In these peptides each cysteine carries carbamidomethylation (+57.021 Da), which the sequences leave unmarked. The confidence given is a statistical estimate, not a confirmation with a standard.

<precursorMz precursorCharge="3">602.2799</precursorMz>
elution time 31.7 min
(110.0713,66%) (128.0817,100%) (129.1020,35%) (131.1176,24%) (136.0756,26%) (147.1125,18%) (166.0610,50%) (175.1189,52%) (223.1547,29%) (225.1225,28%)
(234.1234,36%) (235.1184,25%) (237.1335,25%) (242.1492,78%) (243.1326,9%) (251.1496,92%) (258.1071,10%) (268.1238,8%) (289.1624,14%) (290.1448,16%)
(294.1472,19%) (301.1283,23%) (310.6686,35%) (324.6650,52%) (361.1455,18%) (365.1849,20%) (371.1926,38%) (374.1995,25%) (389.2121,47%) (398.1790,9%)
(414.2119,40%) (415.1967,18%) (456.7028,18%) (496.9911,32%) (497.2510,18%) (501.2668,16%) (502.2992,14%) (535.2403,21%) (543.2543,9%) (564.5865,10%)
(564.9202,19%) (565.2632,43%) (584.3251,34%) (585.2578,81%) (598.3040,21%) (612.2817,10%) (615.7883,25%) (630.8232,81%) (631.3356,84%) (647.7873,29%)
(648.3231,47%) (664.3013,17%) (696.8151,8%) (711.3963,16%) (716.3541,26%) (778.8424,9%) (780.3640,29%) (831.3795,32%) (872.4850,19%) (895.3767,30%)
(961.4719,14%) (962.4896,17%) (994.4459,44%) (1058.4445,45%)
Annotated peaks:
ion	m/z
y1	147.11
y2	294.15
y3	365.18
y5	565.26
y8	895.38
y9	1058.44
y11(2+)	647.79
y14(3+)	564.59
b2	251.15
b3	414.21
b5	648.32
b5(2+)	324.67
b6(2+)	374.20
y1-H2O	129.10
y5-CH4SO	501.27
y7-CH4SO	716.35
y8-CH4SO	831.38
y9-CH4SO	994.45
y11-CH4SO(2+)	615.79
b10-NH3(2+)	612.28
a2	223.15
HYP internal	398.18
YPHV internal	497.25
HYPH internal	535.24
imm(H)	110.07
imm(Y)	136.08
y14(3+) isotope	564.92
First choice: IHYPHVYDSQAEAM[Oxidation]K
Chance of being right: 99%
Modifications: oxidation on M14
Molecular formula: C80H117N21O25S
Calculated monoisotopic mass: 1803.8250 Da
Mass error: -4.0 ppm
Intensity explained: 42%
Cleavages seen: 11 of 14
Protein match: Activating signal cointegrator 1 complex subunit 3 (ASCC3, Q8N3C0)
Position in protein: 400-414
Observed mass: 1803.818 Da

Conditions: The sample material stems from Homo sapiens. The proteins underwent trypsin digestion. The fragments were produced by HCD.